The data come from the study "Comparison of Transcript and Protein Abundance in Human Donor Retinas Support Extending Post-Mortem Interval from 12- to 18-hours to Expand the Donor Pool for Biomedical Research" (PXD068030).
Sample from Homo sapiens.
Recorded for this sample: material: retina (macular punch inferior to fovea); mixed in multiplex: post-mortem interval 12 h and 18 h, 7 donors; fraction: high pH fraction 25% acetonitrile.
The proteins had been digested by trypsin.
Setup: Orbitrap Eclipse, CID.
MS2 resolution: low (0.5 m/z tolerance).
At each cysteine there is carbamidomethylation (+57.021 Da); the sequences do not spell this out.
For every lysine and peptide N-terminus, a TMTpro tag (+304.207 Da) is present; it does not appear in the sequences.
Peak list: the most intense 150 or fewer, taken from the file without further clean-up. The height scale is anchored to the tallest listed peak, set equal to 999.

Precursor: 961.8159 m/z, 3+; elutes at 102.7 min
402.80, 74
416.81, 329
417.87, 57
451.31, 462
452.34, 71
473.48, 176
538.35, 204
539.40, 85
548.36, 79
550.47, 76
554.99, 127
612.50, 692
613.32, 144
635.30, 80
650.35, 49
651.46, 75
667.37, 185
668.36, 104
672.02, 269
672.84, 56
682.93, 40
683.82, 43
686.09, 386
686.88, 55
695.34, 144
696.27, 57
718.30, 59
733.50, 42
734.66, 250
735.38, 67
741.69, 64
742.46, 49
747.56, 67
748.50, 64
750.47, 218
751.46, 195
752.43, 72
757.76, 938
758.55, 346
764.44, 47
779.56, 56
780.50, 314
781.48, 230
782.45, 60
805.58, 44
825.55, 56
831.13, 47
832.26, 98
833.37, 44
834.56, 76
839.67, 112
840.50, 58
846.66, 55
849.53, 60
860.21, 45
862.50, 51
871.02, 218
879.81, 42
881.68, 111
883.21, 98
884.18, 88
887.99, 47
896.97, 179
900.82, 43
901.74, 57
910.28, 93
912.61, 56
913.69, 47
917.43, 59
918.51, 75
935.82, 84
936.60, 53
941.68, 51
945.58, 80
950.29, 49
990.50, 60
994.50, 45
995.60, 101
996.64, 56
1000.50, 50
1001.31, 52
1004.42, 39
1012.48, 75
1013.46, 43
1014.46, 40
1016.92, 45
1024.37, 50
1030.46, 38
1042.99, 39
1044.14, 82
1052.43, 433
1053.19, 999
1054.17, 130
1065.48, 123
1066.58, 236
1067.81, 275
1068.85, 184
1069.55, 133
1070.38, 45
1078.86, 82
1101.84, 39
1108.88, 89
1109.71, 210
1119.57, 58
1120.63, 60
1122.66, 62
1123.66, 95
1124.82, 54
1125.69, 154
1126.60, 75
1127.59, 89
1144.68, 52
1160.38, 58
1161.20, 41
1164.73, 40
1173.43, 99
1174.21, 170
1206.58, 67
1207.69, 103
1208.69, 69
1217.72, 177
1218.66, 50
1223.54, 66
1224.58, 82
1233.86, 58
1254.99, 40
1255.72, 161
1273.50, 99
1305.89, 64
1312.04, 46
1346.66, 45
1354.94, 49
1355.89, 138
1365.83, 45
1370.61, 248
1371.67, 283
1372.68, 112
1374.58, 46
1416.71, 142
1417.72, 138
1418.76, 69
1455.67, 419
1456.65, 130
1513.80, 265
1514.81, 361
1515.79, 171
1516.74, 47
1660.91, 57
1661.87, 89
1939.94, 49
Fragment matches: 635.30 y5, 990.50 y8 +ELI, 1119.57 y9 +E, 1206.58 y10 +S, 1416.71 y12 +PL, 1513.80 y13 +P, 757.76 y13(2+), 1660.91 y14 +F, 695.34 b3 +TCE, 832.26 b4 +H, 416.81 b4(2+), 945.58 b5 +I, 473.48 b5(2+), 554.99 b6(2+) +Y, 1223.54 b7 +D, 612.50 b7(2+), 1370.61 b8 +F, 686.09 b8(2+), 734.66 b9(2+) +P, 839.67 b11(2+) +PL, 883.21 b12(2+) +S, 538.35 a2, 667.37 a3, 696.27 b3 isotope, 833.37 b4 isotope, 1417.72 y12 isotope
Suggested sequence: TCEHIYDFPPLSEELISEMIR - near certain
Mods: only the fixed ones
Chemical formula: C122[13C]7H200N28[15N]2O40S2
Monoisotopic mass: 2882.4155 Da
Matched intensity: 28%
Bond coverage: 11 of 20
From protein: Protein unc-119 homolog A (UNC119, Q13432)
Location: 189-209
Taxon: Homo sapiens
Precursor neutral mass: 2882.426 Da
Termini: one end was not made by the enzyme
Residues whose order the peaks leave open: T1-E3, P10-L11, E14-I16, S17-R21